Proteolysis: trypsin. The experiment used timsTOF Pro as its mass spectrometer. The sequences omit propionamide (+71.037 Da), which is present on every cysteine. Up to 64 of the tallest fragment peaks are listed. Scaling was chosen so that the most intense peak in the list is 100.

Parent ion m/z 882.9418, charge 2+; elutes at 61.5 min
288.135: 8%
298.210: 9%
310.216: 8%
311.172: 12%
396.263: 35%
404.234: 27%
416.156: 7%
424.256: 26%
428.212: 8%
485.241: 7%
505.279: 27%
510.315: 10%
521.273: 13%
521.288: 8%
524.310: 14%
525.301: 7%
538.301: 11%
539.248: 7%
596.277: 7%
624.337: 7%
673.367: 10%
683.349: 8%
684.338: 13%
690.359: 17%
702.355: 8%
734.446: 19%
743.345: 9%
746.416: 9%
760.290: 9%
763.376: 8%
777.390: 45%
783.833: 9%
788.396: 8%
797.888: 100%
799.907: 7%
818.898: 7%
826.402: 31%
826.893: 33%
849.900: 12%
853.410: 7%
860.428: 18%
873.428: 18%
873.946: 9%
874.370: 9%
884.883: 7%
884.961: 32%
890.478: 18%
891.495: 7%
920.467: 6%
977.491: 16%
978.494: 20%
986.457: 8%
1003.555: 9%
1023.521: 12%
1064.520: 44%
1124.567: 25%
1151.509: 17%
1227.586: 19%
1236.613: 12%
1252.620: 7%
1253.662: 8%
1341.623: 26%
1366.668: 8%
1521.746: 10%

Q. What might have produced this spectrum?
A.
* LGPGVNYSGCQITWAK [confident, 99%]

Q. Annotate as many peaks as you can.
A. [(404.23, "y3"), (505.28, "y4"), (746.42, "y6"), (920.47, "y7"), (977.49, "y8"), (1064.52, "y9"), (1227.59, "y10"), (1341.62, "y11"), (797.89, "y14++"), (826.40, "y15++"), (424.26, "b5"), (538.30, "b6"), (788.40, "b8"), (521.27, "b6-NH3"), (683.35, "b7-H2O"), (684.34, "b7-NH3"), (396.26, "a5"), (873.95, "prec-H2O++"), (311.17, "GPGV internal")]

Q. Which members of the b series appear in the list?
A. b5, b6 and b8.

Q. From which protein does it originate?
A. Signal transducer and activator of transcription 3 (STAT3, P40763), residues 533 to 548.

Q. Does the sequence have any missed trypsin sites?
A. There are none.

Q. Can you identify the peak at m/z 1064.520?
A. The signal at m/z 1064.520 corresponds to y9, namely the last 9 residues (SGCQITWAK), charge 1+.